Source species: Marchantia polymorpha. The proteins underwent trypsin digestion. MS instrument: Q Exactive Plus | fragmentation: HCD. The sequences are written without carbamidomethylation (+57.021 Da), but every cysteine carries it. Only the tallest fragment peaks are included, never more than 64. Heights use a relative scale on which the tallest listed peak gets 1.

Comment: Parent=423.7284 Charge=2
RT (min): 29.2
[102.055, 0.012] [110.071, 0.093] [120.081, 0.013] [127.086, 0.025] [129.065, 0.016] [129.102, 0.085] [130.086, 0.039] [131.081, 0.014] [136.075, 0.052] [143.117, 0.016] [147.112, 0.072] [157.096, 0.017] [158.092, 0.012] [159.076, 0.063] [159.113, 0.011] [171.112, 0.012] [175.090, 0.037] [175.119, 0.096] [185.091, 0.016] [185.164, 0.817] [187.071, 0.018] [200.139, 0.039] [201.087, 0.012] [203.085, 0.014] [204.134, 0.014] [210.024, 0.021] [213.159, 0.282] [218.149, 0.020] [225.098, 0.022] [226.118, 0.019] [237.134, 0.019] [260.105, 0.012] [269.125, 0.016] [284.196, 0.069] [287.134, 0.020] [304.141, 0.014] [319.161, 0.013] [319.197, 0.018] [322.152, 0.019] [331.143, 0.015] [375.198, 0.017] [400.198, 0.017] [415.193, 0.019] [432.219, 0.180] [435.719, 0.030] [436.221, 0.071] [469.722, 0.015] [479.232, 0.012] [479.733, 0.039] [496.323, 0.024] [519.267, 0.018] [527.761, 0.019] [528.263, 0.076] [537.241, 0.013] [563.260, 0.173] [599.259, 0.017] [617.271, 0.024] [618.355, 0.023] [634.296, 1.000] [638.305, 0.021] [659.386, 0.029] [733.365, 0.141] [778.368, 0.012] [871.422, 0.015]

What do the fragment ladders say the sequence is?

The neutral mass of the precursor (m/z 423.7284, 2+) is 845.442 Da.

Series: y; read from: C-terminus; start: water plus a proton (19.018):
y1 175.119: +156.101 = R
y3 375.198: +200.079 = a mass that would fit A + E
y4 432.219: +57.021 = G
y5 563.260: +131.041 = M
y6 634.296: +71.036 = A
y7 733.365: +99.069 = V
Delta (MH+ - last y): 113.08 = L/I

Take a proton (1.007) as the start and read the b series from the N-terminus:
b2 213.159: +212.152 = a mass that would fit L/I + V
b3 284.196: +71.037 = A

From these steps alone: LVAMG(200.079 Da)R. L stands for leucine or isoleucine, which have the same mass.

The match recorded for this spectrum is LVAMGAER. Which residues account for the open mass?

200.079 = AE (calculated 200.080)
Whole peptide: calculated 845.443 Da, measured 845.442.

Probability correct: 99%
Identified fragments: 634.296: y6+; 185.164: a2+; 213.159: b2+; 432.219: y4+; 563.260: y5+; 733.365: y7+; 175.119: y1+; 284.196: b3+; 175.090: internal AM-CO; 617.271: y6-NH3+; 287.134: y2-NH3+; 415.193: y4-NH3+; 375.198: y3+; 143.117: internal VA-CO; 129.065: internal GA; 331.143: internal AMGA; 203.085: internal AM; 260.105: internal AMG; 201.087: internal AE; 171.112: internal VA; 102.055: imm E; 158.092: y1-NH3+